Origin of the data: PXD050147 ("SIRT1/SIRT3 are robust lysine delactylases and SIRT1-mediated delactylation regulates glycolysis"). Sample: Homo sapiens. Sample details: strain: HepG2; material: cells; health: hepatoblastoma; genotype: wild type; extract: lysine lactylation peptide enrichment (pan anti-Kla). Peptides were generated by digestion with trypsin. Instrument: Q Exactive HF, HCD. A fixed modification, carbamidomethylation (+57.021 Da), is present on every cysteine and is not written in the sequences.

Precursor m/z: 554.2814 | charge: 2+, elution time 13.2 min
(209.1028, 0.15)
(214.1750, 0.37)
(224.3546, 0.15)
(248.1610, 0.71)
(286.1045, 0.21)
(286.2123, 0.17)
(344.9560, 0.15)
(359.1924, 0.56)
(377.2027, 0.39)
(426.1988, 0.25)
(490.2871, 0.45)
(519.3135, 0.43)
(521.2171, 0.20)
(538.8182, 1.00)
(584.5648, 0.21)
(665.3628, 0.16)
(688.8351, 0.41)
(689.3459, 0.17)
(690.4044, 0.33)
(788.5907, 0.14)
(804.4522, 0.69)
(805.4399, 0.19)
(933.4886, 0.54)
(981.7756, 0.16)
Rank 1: SSENK(lac)LETK - 90%
Modified residues: lactylation on K5
Error: +2.4 ppm
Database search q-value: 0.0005
From protein: Nipped-B-like protein (NIPBL, Q6KC79)
Location: 635-643
Precursor neutral mass: 1106.548 Da
Ions assigned:
(209.1028, 0.15) <?>
(214.1750, 0.37) <?>
(224.3546, 0.15) <?>
(248.1610, 0.71) <y2>
(286.1045, 0.21) <b3-H2O>
(286.2123, 0.17) <?>
(344.9560, 0.15) <?>
(359.1924, 0.56) <y3-H2O>
(377.2027, 0.39) <y3>
(426.1988, 0.25) <?>
(490.2871, 0.45) <y4>
(519.3135, 0.43) <?>
(521.2171, 0.20) <?>
(538.8182, 1.00) <?>
(584.5648, 0.21) <?>
(665.3628, 0.16) <?>
(688.8351, 0.41) <?>
(689.3459, 0.17) <?>
(690.4044, 0.33) <y5>
(788.5907, 0.14) <?>
(804.4522, 0.69) <y6>
(805.4399, 0.19) <?>
(933.4886, 0.54) <y7>
(981.7756, 0.16) <?>